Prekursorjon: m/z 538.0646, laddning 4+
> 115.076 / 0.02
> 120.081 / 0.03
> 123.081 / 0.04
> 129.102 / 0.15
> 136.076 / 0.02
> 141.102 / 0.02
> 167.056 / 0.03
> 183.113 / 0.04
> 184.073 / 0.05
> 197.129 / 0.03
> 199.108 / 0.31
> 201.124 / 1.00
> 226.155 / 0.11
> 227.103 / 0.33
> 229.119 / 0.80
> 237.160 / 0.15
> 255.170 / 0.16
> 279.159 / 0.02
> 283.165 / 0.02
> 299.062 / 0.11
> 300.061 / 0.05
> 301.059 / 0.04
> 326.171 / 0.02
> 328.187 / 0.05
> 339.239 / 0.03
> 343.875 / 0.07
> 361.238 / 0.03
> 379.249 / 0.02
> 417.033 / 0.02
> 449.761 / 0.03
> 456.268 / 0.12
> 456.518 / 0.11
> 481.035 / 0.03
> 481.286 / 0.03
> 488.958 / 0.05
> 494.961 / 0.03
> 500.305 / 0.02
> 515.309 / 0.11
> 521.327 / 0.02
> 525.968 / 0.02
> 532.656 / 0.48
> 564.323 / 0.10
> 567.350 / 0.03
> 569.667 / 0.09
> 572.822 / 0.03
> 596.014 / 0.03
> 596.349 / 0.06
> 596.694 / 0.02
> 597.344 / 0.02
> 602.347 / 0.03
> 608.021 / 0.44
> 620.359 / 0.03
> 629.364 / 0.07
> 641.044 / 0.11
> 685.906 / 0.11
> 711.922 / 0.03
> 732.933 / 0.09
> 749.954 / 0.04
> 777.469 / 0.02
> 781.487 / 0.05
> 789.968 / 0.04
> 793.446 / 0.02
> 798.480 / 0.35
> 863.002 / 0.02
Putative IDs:
1. DLVPEPKIIDAALRACRRL, 99%
Modifications: none; Theoretical neutral mass: 2148.2201 Da; Cleavages seen: 9 of 18; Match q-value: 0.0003; From protein: Cytochrome c oxidase subunit 5A, mitochondrial (Cox5a, P12787); Location: 77-95; Neutral mass: 2148.229 Da; Residues whose order the peaks leave open: D1-L2, A11-L19
Fragment ions: 201.12 a(2), 229.12 b(2), 532.66 y(14)^3+, 608.02 y(16)^3+, 798.48 y(14)^2+, 227.10 int. PE, 199.11 int. PE-CO, 456.27 y(16)^4+, 515.31 y(9)^2+, 226.16 int. PK, 456.52 y(16)^4+ M+1, 641.04 y(17)^3+, 685.91 y(12)^2+, 343.88 y(9)^3+, 629.36 y(11)^2+, 328.19 b(3), 749.95 y(13)^2+, 789.97 y(14)-NH3^2+, 620.36 y(11)-H2O^2+, 572.82 y(10)^2+, 339.24 int. PKI, 197.13 int. VP, 481.04 y(17)^4+, 481.29 y(17)^4+ M+1, 567.35 int. PKIID, 863.00 y(15)^2+, 500.31 y(13)^3+, 793.45 b(15)-NH3^2+, 326.17 int. VPE

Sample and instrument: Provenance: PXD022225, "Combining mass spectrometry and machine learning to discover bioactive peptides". Organism(s): Mus musculus. The sample: material: brain; strain: C57BL/KS; genotype: Lepr db/+; health: lean control; time: age 15 weeks. No protease was added before measurement. Fragmentation type: HCD.